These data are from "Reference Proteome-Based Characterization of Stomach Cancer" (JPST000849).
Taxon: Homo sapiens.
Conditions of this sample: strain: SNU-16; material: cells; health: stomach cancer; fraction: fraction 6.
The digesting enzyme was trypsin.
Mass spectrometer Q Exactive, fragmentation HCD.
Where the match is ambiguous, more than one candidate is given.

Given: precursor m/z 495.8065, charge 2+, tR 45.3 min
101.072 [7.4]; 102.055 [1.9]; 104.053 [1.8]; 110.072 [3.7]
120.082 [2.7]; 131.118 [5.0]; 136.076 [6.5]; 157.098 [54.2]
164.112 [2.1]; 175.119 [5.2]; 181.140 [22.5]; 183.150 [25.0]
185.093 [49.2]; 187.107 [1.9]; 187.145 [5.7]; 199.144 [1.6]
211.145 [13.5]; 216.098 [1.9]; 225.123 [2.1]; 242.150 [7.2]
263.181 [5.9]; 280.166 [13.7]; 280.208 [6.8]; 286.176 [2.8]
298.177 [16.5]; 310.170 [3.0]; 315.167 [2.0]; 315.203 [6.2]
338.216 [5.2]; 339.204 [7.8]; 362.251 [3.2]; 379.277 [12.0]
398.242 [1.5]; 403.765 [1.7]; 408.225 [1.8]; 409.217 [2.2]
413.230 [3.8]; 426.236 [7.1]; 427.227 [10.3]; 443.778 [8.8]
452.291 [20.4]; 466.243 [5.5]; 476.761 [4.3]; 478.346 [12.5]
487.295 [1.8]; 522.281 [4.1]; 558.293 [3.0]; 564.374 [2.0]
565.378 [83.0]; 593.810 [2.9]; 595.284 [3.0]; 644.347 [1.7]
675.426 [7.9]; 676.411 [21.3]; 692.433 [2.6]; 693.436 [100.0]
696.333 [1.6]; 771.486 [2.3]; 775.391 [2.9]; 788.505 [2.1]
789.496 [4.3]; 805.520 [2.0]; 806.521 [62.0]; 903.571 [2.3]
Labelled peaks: 693.436 = y6; 565.378 = y5; 806.521 = y7; 157.098 = a2; 185.093 = b2; 183.150 = internal PL-CO; 181.140 = y1; 676.411 = y6-NH3; 452.291 = y8++; 298.177 = b3; 280.166 = b3-H2O; 211.145 = internal PL; 478.346 = y4; 379.277 = y3; 443.778 = y8-NH3++; 675.426 = y6-H2O; 339.204 = internal PLQ; 101.072 = immonium Q; 242.150 = internal LQ; 426.236 = b4; 280.208 = y2; 263.181 = y2-NH3; 338.216 = y6-H2O++; 789.496 = y7-NH3; 362.251 = y3-NH3; 286.176 = internal SVV; 903.571 = y8; 164.112 = y1-NH3; 788.505 = y7-H2O; 315.167 = internal QSV; 187.107 = internal SV; 216.098 = internal QS; 408.225 = b4-H2O; 487.295 = parent-NH3++; 403.765 = y7++; 199.144 = internal VV; 398.242 = a4
Peptide: SPLQSVVVR[Label:13C(6)] - very strong, 99%
Theoretical neutral mass: 989.5965 Da; Cleavages seen: 8 of 8; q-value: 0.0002; Protein: Thyroid hormone receptor-associated protein 3 (THRAP3, Q9Y2W1); Taxon: Homo sapiens; Neutral mass: 989.598 Da; Residues the ladder does not order: none